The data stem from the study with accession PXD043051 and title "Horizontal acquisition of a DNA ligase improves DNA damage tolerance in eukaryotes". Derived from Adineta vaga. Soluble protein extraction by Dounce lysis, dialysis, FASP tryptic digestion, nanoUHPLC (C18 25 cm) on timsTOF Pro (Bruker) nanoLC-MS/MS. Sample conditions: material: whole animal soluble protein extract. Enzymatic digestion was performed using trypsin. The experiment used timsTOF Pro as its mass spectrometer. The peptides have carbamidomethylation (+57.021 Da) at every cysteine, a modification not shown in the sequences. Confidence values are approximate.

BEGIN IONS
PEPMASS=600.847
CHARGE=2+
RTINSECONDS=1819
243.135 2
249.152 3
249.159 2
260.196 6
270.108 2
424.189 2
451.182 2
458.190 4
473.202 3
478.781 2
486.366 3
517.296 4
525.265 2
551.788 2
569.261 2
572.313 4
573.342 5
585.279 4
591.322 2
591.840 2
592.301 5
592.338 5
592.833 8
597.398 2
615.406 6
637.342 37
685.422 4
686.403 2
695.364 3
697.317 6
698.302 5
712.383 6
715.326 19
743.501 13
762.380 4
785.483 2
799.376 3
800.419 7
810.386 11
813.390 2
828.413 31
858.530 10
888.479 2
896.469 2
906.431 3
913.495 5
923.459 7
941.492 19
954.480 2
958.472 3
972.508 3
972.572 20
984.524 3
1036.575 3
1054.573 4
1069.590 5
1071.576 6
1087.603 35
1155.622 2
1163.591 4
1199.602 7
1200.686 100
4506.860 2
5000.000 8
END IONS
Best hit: LDNDKELILK, probability 99%
Backbone bonds with an ion: 9 of 9
Assignments:
243.135 int(EL)
260.196 y2
458.190 b4
473.202 int(DNDK)
486.366 y4
569.261 b5-NH3
591.840 precursor-H2O 2+
592.338 precursor-NH3 2+
597.398 y5-H2O
615.406 y5
697.317 b6-H2O
698.302 b6-NH3
715.326 b6
743.501 y6
800.419 a7
828.413 b7
858.530 y7
913.495 a8
941.492 b8
972.572 y8
1036.575 b9-H2O
1054.573 b9
1069.590 y9-H2O
1087.603 y9
1200.686 precursor